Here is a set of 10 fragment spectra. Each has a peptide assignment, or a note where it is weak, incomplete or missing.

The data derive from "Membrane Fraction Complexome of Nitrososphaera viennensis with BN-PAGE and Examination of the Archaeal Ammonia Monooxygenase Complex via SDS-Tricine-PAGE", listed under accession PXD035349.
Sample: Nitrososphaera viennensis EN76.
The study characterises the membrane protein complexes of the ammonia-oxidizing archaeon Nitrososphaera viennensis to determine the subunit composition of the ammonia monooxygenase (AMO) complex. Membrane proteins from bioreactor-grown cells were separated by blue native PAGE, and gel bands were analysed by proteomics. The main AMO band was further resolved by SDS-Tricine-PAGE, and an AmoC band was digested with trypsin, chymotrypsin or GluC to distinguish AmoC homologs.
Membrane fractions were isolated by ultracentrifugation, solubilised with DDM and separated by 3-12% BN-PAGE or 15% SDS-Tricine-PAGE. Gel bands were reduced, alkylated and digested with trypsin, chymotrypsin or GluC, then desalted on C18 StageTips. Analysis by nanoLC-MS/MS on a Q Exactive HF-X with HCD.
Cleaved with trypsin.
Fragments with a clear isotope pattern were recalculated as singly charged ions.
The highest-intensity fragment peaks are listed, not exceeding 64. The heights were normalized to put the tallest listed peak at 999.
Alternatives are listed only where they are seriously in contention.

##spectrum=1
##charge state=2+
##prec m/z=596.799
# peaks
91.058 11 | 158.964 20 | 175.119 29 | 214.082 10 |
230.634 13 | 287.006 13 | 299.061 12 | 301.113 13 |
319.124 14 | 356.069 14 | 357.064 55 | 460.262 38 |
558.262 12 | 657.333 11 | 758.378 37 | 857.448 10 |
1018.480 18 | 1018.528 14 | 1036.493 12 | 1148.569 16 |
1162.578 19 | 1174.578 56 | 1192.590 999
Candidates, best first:
* SSGSVTVDRER (90%)
Marked peaks: {"y1": 175.119, "b3-H2O": 214.082, "b4-H2O": 301.113, "b4": 319.124, "y3": 460.262, "y4-NH3": 558.262, "y5-NH3": 657.333, "y6-NH3": 758.378, "y7-NH3": 857.448, "b10": 1018.480, "y9": 1018.528, "parent": 1192.590}

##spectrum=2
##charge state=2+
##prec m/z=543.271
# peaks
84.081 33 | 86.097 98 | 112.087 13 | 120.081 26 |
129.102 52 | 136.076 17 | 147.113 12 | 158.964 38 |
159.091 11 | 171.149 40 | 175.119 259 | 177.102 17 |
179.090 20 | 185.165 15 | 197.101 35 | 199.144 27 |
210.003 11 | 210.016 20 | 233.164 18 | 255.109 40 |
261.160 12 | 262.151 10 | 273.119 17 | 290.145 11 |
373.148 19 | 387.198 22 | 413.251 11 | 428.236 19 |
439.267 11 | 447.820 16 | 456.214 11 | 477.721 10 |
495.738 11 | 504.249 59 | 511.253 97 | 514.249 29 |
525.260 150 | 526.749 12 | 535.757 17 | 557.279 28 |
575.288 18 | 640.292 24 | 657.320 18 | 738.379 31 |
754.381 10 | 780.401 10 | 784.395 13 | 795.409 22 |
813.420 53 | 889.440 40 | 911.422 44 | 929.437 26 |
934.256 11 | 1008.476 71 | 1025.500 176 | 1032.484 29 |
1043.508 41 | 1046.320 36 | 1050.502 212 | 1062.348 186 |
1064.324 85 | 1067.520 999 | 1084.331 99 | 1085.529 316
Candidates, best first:
* IFLDERDR and a sodium ion in place of a proton (+21.982 Da), position not fixed by the fragments (90%)
Marked peaks: {"L/I immonium": 86.097, "R-NH3 immonium": 112.087, "F immonium": 120.081, "y1": 175.119, "a2": 233.164, "b2": 261.160, "y2-NH3": 273.119, "y2": 290.145, "y3-H2O": 428.236, "b7²⁺": 456.214, "y7-H2O²⁺": 477.721, "b4": 511.253, "y4-H2O": 557.279, "y4": 575.288, "b5": 640.292, "b7": 911.422, "parent": 1085.529}

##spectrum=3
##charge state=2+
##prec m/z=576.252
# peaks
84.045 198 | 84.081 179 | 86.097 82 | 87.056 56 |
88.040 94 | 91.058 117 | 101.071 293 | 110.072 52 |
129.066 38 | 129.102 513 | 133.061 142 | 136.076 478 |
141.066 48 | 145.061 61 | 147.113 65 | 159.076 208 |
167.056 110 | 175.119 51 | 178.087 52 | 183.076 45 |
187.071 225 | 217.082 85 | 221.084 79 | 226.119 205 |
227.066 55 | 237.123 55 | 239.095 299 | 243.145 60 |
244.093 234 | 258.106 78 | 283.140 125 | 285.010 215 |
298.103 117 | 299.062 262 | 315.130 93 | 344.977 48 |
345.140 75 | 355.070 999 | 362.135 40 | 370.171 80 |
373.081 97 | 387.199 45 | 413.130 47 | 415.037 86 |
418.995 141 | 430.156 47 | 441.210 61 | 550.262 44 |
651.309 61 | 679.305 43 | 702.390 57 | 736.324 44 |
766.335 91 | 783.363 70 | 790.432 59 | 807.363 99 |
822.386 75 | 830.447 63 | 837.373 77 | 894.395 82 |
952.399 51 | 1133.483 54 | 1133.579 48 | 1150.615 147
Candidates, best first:
* ADGAEGDFVDR (70%)
Marked peaks: {"E-H2O immonium": 84.045, "D immonium": 88.040, "a2": 159.076, "y1": 175.119, "b2": 187.071, "b3": 244.093, "b4": 315.130, "y5": 651.309, "y7": 837.373}

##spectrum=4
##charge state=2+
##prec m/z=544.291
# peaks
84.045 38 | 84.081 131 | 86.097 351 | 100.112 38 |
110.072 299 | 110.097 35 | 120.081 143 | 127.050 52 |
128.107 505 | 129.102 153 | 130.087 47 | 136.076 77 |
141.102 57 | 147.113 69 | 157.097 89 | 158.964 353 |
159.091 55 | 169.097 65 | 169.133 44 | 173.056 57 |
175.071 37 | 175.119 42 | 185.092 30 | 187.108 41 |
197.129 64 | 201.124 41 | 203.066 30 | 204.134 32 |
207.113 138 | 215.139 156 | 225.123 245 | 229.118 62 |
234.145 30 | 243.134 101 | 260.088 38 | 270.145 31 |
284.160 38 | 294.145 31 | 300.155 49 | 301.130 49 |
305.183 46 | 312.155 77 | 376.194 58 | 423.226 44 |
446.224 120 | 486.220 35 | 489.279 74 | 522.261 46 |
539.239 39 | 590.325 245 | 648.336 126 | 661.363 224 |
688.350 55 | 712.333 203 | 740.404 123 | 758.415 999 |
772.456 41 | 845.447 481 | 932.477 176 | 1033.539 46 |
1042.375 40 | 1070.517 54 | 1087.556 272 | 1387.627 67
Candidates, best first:
* IDAVLEPDSK with an M+1 precursor (75%)
Marked peaks: {"E-H2O immonium": 84.045, "K-NH3 immonium": 84.081, "L/I immonium": 86.097, "y1-H2O": 129.102, "y1-NH3": 130.087, "y1": 147.113, "a2": 201.124, "b2": 229.118, "y2": 234.145, "b3": 300.155, "y4": 446.224, "y6": 688.350}

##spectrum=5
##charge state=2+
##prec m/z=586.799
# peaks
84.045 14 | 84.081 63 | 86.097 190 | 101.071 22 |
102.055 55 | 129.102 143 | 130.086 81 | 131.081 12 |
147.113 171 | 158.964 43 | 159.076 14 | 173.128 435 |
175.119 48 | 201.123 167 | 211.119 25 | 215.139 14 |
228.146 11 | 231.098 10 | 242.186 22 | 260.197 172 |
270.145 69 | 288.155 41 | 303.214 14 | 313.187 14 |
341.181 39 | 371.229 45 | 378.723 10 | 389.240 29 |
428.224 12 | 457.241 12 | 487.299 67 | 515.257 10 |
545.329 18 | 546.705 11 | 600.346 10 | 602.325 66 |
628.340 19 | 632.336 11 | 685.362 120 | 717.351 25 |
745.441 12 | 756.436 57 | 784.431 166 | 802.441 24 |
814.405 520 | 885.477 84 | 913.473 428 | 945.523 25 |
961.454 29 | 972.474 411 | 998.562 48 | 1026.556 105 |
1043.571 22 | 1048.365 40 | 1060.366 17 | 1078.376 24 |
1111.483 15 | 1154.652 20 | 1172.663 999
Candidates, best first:
* TVSAPDDVNVR (99%)
Marked peaks: {"a2": 173.128, "y1": 175.119, "b2": 201.123, "b3-H2O": 270.145, "b3": 288.155, "internal VNV": 313.187, "b4-H2O": 341.181, "y4": 487.299, "y5": 602.325, "y6": 717.351, "y7": 814.405, "y9": 972.474}

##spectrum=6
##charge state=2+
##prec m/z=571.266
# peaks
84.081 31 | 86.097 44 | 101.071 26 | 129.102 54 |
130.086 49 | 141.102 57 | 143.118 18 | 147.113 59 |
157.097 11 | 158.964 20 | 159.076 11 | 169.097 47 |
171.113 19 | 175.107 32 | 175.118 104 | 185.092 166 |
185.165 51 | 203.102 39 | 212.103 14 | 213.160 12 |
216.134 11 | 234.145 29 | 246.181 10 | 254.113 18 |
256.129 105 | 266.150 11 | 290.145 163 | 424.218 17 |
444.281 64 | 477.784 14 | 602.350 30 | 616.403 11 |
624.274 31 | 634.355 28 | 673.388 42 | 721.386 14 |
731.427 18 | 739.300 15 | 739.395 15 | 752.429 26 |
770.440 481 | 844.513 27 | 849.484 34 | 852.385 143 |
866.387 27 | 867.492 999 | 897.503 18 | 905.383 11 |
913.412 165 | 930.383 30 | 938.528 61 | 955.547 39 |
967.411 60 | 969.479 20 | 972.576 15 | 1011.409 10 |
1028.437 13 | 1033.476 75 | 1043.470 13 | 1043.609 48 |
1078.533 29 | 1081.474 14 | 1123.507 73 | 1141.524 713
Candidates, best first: no confident match

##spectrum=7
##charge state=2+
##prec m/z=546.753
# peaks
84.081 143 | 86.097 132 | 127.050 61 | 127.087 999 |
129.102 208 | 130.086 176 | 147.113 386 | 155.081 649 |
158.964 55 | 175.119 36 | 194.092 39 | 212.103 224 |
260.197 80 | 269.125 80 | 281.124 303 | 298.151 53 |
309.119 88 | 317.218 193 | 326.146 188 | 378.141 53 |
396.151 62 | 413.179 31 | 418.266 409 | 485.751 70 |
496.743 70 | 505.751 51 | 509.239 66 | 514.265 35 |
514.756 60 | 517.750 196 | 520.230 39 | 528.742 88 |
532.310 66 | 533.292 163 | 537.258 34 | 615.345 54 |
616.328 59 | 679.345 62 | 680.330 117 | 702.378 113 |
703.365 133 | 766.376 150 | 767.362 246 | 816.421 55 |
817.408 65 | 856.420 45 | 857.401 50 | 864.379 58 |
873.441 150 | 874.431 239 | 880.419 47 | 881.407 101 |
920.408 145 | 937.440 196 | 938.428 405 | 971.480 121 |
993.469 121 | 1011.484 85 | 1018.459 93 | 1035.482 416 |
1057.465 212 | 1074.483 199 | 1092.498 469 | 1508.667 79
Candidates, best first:
* GPGNSM(+15.99)N(+0.98)TGLK (98%)
Marked peaks: {"K-NH3 immonium": 84.081, "L/I immonium": 86.097, "a2": 127.087, "y1-H2O": 129.102, "y1-NH3": 130.086, "y1": 147.113, "b2": 155.081, "b3-H2O": 194.092, "b3": 212.103, "y2": 260.197, "internal PGN": 269.125, "a4": 298.151, "b4-NH3": 309.119, "y3": 317.218, "b4": 326.146, "b5-NH3": 396.151, "b5": 413.179, "y4": 418.266, "y10-H2O²⁺": 509.239, "parent-CH4SO²⁺": 514.756, "y5": 533.292, "y6-CH4SO": 616.328, "y6": 680.330, "y7-CH4SO": 703.365, "y7": 767.362, "y8-CH4SO": 817.408, "y8-NH3": 864.379, "y9-CH4SO": 874.431, "y8": 881.407, "y9-H2O": 920.408, "y9": 938.428, "y10-CH4SO": 971.480, "y10-NH3": 1018.459, "y10": 1035.482, "parent": 1092.498}

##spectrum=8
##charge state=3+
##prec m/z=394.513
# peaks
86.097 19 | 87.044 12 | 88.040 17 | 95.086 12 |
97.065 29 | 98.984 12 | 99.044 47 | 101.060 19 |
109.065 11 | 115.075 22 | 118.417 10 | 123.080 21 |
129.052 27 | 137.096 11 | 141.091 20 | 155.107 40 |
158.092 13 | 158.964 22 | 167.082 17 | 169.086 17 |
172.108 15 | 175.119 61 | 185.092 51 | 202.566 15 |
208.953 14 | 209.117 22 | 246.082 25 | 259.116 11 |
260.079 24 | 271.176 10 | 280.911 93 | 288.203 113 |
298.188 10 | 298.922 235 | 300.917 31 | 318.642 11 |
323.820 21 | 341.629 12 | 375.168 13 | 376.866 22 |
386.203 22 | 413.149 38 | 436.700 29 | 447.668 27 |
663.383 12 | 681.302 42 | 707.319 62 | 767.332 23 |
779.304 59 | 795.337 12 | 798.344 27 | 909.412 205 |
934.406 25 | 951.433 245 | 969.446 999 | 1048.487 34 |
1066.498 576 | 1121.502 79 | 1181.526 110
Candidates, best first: unidentified

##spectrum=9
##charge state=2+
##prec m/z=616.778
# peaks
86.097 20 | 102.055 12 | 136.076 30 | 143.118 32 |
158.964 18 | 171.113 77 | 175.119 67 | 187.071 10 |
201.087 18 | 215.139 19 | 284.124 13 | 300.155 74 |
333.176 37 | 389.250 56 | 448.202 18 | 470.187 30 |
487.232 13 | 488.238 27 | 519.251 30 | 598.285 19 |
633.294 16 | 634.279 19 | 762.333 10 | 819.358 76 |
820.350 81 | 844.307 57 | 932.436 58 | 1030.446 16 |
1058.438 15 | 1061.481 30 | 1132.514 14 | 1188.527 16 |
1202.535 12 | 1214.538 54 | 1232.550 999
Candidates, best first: unassigned

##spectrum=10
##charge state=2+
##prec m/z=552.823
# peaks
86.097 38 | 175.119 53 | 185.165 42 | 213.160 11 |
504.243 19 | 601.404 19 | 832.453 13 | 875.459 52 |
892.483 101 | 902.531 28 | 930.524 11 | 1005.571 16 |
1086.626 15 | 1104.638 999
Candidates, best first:
* VLPGDIISIR with a sodium ion in place of a proton (+21.982 Da) (unlocalised) (40%)
Marked peaks: {"L/I immonium": 86.097, "y1": 175.119, "a2": 185.165, "b2": 213.160, "b5": 504.243, "y5": 601.404, "y8-NH3": 875.459, "y8": 892.483, "a9": 902.531, "b9": 930.524, "y9": 1005.571, "parent": 1104.638}